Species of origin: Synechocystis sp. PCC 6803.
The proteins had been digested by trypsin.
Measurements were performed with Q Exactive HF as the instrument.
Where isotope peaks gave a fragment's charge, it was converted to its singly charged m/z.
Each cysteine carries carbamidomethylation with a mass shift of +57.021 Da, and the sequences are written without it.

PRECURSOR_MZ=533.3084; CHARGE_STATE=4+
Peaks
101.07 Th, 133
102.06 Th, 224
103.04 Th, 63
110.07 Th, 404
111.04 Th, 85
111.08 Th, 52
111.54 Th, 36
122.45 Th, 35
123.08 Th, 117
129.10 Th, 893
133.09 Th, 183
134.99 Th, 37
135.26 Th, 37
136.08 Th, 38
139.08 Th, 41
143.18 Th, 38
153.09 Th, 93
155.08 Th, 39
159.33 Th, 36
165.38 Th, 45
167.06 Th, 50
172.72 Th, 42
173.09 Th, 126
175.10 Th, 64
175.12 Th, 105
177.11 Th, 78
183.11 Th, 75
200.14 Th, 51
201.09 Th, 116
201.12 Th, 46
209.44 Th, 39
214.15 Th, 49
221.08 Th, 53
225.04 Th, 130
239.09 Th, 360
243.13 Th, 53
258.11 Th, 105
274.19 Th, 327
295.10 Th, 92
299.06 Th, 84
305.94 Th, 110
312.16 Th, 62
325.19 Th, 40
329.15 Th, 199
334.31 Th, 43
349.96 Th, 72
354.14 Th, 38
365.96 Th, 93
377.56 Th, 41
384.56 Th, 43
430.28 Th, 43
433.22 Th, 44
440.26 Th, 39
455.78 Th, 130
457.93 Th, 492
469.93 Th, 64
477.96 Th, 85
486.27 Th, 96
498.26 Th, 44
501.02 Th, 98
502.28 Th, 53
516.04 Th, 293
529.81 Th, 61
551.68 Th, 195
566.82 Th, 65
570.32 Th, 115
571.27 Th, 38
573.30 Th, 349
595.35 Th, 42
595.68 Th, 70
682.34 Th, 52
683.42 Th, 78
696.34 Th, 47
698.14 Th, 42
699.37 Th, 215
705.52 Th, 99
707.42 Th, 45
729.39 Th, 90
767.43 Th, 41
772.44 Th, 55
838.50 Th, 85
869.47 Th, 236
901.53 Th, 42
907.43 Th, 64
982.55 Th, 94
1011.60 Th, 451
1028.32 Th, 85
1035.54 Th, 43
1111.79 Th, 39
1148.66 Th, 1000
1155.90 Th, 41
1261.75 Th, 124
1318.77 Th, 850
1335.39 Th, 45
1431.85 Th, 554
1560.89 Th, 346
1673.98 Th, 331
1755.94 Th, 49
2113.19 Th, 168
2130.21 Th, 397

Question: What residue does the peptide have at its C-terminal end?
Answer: Arginine (R).

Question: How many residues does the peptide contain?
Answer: Its length is 20 residues.

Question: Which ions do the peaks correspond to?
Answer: 175.12 is y1; 430.28 is y4; 683.42 is y7; 455.78 is y9^2; 1011.60 is y10; 1148.66 is y11; 1261.75 is y12; 1318.77 is y13; 440.26 is y13^3; 1431.85 is y14; 477.96 is y14^3; 1560.89 is y15; 1673.98 is y16; 901.53 is y17^2; 200.14 is b2; 570.32 is b5; 699.37 is b6; 869.47 is b8; 982.55 is b9; 707.42 is y14-H2O^2; 772.44 is y15-NH3^2; 183.11 is b2-NH3; 312.16 is b3-NH3; 682.34 is b6-NH3; 2130.21 is prec; 155.08 is PG internal; 173.09 is TA internal; 201.09 is AE internal; 243.13 is IE internal; 258.11 is EQ internal; 329.15 is AEQ internal; 101.07 is immonium Q; 102.06 is immonium E; 110.07 is immonium H

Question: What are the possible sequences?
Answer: KAEQIELGIHTARPGVVVGR (confidence 99%)

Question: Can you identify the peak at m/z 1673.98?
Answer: m/z 1673.98 represents y16, namely the last 16 residues (IELGIHTARPGVVVGR), charge 1+.